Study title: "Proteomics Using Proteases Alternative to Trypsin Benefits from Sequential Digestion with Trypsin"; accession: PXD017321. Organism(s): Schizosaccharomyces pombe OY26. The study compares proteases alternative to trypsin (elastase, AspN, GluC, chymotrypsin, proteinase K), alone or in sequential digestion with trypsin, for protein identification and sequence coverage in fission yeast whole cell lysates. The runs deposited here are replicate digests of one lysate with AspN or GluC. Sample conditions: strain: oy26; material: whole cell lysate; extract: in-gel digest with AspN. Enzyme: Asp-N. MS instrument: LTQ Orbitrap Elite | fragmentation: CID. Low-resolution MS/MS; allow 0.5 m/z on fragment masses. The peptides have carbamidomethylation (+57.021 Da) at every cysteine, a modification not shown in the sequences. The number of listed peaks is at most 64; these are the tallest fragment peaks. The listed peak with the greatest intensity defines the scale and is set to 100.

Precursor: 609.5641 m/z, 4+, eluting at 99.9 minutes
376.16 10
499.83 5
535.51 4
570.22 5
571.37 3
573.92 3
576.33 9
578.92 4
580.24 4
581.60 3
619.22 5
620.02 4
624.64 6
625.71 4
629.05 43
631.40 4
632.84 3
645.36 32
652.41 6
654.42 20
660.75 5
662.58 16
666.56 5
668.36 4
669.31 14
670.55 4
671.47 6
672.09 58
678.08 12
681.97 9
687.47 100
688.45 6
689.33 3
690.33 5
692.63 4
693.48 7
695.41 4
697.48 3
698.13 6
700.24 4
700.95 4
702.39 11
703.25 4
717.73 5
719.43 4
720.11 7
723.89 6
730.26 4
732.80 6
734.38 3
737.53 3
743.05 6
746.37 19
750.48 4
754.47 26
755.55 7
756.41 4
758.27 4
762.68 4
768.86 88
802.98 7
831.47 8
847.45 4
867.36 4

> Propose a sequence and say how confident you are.
DCLRANKSTMAWGLEARVPFL
Assignment confidence: 99%

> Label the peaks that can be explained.
ion	m/z
y3	376.16
y5	631.40
b17^3	654.42
b18^3	687.47
y6	702.39
y6+i	703.25
b6	730.26
b13^2 or y13^2	746.37
b20^3	768.86
y7	831.47